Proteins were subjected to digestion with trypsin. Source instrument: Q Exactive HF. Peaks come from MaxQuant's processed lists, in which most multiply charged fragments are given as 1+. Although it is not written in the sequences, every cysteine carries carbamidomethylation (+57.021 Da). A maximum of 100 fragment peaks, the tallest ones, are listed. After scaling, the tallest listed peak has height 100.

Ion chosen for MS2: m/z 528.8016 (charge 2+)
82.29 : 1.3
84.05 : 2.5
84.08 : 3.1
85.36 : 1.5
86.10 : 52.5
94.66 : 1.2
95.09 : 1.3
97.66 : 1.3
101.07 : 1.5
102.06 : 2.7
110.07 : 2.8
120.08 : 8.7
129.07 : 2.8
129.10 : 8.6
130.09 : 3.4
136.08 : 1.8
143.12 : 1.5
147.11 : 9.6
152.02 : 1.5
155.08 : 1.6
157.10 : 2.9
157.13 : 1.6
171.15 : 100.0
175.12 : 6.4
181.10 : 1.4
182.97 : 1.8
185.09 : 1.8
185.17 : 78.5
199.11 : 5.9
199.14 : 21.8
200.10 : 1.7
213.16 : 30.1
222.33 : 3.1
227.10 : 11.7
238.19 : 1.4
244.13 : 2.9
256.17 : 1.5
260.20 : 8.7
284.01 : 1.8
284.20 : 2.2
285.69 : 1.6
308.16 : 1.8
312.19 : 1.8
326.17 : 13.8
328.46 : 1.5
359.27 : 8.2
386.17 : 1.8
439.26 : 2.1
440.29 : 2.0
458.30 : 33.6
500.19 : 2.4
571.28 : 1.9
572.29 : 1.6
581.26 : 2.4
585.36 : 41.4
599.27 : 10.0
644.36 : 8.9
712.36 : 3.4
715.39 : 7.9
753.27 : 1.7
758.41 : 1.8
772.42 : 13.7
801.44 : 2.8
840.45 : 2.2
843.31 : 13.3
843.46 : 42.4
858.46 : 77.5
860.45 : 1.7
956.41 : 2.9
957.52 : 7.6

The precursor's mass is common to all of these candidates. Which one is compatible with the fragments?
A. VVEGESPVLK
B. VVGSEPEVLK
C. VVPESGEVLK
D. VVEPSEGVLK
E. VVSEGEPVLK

Candidate B, VVGSEPEVLK. Count the b and y ions that match: 6 for A, 9 for B, 6 for C, 6 for D and 7 for E.

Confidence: very strong
Peak assignments: Imm-E-H2O 84.05 | Imm-K-NH3 84.08 | Imm-L/I 86.10 | Imm-E 102.06 | y1-H2O 129.10 | y1-NH3 130.09 | y1 147.11 | internal VG 157.10 | a2 171.15 | internal VL-CO 185.17 | internal EP-CO 199.11 | b2 199.14 | internal VL 213.16 | internal EP 227.10 | internal VGS 244.13 | b3 256.17 | y2 260.20 | internal PEV-H2O 308.16 | internal PEV 326.17 | y3 359.27 | internal PEVL 439.26 | y5 585.36 | y7 801.44 | y8-H2O 840.45 | y8 858.46 | y9 957.52